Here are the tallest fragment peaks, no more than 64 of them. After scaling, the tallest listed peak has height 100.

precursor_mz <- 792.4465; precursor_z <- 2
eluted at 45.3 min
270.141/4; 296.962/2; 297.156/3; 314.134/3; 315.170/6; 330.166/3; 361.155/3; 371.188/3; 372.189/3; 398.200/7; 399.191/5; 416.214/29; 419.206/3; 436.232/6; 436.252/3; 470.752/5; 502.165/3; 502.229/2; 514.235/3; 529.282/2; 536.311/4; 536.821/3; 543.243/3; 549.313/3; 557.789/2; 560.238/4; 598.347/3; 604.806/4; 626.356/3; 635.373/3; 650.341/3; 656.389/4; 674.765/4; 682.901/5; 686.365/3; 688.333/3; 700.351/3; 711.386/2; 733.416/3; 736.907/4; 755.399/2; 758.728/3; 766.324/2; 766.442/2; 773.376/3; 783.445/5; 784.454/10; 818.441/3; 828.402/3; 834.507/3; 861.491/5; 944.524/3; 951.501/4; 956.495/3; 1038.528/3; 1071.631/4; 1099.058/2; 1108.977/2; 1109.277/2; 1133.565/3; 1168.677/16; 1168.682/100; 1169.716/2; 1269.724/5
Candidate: NSLTPPLAGALLFNR
Assignment confidence: probable
Lower-ranked matches: none found
Molecular formula: C72H118N20O20 | Calculated mass: 1582.8831 Da | Mass error: -3.0 ppm | Protein: Aminopeptidase N (CCNA_03680, A0A0H3CCT8) | Location: 228-242
Peak assignments: 1168.682 y11; 416.214 b4; 398.200 b4-H2O; 315.170 b3; 436.232 y3; 861.491 y8; 1269.724 y12; 399.191 b4-NH3; 682.901 y13-H2O++; 783.445 prec-H2O++; 1071.631 y10; 536.311 y10++; 549.313 y4; 635.373 y12++; 436.252 int. PPLAG; 297.156 b3-H2O; 419.206 y3-NH3; 626.356 y12-H2O++

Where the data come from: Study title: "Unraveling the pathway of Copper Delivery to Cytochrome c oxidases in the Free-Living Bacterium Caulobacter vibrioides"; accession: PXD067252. Derived from Caulobacter vibrioides NA1000. The sample: strain: NA1000; material: whole cells. Cleaved with trypsin. Spectra from timsTOF Pro.